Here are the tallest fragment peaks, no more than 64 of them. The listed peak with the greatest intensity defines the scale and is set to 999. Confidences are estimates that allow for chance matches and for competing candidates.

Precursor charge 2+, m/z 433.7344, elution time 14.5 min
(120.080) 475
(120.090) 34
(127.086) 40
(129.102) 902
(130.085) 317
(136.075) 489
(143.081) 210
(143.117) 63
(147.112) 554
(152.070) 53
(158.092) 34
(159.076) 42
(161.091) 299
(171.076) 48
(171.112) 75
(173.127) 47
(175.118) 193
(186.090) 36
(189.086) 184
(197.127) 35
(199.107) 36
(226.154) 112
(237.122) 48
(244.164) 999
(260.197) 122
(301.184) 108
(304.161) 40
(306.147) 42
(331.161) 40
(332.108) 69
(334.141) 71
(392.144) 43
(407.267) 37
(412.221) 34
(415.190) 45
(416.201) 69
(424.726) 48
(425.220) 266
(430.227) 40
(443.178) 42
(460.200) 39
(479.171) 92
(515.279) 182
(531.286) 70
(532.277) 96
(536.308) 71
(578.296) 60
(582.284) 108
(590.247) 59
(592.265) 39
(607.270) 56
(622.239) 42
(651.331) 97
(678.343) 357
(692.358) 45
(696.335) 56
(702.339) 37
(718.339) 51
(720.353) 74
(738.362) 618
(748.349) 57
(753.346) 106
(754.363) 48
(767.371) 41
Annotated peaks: y(1) +K at 147.112, y(2) +L at 260.197, y(3) +F at 407.267, y(4) +E at 536.308, y(5) +D at 651.331, y(6) +S at 738.362, b(3) +KSD at 331.161, b(4) +E at 460.200, b(5) +F at 607.270, b(6) +L at 720.353, y(1)-H2O at 129.102, y(1)-NH3 at 130.085, b(2)-NH3 at 199.107, b(4)-NH3 at 443.178, b(5)-NH3 at 590.247, b(6)-H2O at 702.339, a(6) at 692.358, precursor-H2O 2+ at 424.726, precursor-NH3 2+ at 425.220, int SDE at 332.108, int DEF at 392.144, immonium F at 120.080
Best match: KSDEFLK (secure)
PTMs: none
Matched intensity: 45%
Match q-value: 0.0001
Protein's organism: Caenorhabditis elegans
Order taken from the database: none

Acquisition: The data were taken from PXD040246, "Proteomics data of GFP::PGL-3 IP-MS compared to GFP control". The sample derives from Caenorhabditis elegans. Sample conditions: material: embryos; treatment: heat stress (26 °C); extract: GFP-Trap immunoprecipitation. Digestion was done with trypsin. Data were collected with HCD fragmentation on Orbitrap Exploris 480.